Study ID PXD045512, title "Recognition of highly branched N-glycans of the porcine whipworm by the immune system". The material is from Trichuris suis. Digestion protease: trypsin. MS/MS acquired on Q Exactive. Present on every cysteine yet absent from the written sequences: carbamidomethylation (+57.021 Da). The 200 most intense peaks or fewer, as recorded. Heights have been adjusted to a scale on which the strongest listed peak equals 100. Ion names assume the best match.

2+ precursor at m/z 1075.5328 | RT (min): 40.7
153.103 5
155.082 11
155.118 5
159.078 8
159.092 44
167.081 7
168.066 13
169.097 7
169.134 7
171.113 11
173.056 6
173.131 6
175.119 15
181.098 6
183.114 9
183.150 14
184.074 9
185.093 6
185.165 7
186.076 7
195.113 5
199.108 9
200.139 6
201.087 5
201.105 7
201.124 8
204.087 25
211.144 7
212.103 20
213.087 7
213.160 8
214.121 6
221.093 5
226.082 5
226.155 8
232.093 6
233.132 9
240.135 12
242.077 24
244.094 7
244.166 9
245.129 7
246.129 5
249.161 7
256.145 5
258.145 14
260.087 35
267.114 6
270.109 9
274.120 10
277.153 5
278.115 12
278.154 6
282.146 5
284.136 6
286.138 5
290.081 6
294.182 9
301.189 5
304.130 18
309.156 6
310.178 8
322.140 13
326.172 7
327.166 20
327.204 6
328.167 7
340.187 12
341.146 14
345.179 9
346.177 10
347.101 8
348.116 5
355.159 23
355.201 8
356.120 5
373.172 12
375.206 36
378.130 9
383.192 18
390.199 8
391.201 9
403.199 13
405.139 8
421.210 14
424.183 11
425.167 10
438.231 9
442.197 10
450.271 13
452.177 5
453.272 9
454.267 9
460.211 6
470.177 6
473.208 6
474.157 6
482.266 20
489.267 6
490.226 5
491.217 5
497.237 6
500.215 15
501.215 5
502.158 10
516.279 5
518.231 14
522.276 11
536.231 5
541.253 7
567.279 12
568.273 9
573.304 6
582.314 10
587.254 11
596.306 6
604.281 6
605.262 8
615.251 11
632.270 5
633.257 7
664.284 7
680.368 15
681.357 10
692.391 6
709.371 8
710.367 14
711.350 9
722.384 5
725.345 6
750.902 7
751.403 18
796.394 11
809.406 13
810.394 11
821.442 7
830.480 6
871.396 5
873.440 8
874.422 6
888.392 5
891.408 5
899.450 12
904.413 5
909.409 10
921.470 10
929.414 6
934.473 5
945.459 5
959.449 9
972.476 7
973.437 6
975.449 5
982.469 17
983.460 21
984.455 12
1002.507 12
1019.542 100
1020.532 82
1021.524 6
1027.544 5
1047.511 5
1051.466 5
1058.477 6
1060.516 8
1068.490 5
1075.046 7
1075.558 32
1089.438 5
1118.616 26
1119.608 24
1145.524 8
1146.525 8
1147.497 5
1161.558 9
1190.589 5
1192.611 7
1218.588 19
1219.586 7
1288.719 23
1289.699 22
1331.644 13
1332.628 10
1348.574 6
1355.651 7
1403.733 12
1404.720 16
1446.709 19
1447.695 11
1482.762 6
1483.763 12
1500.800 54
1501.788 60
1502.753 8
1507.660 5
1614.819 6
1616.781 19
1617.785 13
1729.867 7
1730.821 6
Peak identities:
y2	310.178
y3	438.231
y4	567.279
y5	680.368
y6	809.406
y8	1019.542
y9	1118.616
y11	1288.719
y12	1403.733
y13	1500.800
y13(2+)	750.902
y14	1614.819
b2	173.056
b3	260.087
b4	373.172
b5	536.231
y3-17	421.210
y8-17	1002.507
y13-17	1483.763
b3-18	242.077
b4-18	355.159
b5-18	518.231
b6-18	632.270
b6-17	633.257
a3	232.093
a4	345.179
int GSI-18	240.135
int GSI	258.145
int PN(deam)G	270.109
int N(deam)GI	286.138
int PLE	340.187
int PN(deam)GI	383.192
int IYN	391.201
int PLEL	453.272
int PN(deam)GIV	482.266
int PLELE	582.314
Assignment: DGSIYNPN(deam)GIVPLELEQYK (very likely)
Precursor error: -3.2 ppm
Matched intensity: 26%
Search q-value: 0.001
Protein: Glutamate dehydrogenase (M514_20725, A0A085NCA9)
Precursor neutral mass: 2149.051 Da
Order not fixed by the main ion series: D1-G2, G9-I10, P12-L13, Y18-K19